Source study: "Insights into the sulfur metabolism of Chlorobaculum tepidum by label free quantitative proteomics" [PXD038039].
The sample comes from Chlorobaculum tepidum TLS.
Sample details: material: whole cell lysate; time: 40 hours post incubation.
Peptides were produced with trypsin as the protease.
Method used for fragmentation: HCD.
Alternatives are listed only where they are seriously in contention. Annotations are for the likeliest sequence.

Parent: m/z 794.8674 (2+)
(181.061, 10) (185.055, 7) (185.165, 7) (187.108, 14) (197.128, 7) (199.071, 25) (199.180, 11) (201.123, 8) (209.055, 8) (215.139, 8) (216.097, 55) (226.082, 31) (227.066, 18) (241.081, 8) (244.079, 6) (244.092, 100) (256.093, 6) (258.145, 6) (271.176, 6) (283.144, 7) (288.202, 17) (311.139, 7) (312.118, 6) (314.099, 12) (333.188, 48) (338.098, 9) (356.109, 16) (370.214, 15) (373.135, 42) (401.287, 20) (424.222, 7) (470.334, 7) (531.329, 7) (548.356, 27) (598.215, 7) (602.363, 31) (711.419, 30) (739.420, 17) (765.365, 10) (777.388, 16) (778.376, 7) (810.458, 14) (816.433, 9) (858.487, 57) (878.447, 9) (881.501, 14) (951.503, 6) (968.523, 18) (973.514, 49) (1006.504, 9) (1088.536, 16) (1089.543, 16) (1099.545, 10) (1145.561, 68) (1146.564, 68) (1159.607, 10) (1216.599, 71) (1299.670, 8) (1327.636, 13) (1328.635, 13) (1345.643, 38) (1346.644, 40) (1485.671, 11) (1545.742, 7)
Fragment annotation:
- b2, 244.092
- y10, 1216.599
- y9, 1145.561
- y9 M+1, 1146.564
- y6, 858.487
- a2, 216.097
- y7, 973.514
- b3, 373.135
- y11 M+1, 1346.644
- y11, 1345.643
- b2-H2O, 226.082
- y5, 711.419
- y4, 548.356
- y3, 401.287
- b2-NH3, 227.066
- y2, 288.202
- b3-NH3, 356.109
- y8 M+1, 1089.543
- y8, 1088.536
- y11-H2O M+1, 1328.635
- y11-H2O, 1327.636
- y4-NH3, 531.329
- FY internal, 311.139
- FY-CO internal, 283.144
- YFL internal, 424.222
- b6-H2O, 598.215
- y2-NH3, 271.176
Candidate peptides:
1. NEEAGDDFYFLIR (0.99)
Formula: C72H101N17O24 | Calculated monoisotopic mass: 1587.7205 Da | Precursor mass error: -0.2 ppm | Share of listed intensity explained: 66% | Cleavages seen: 10 of 12 | Residues the ladder does not order: N1-E2, I12-R13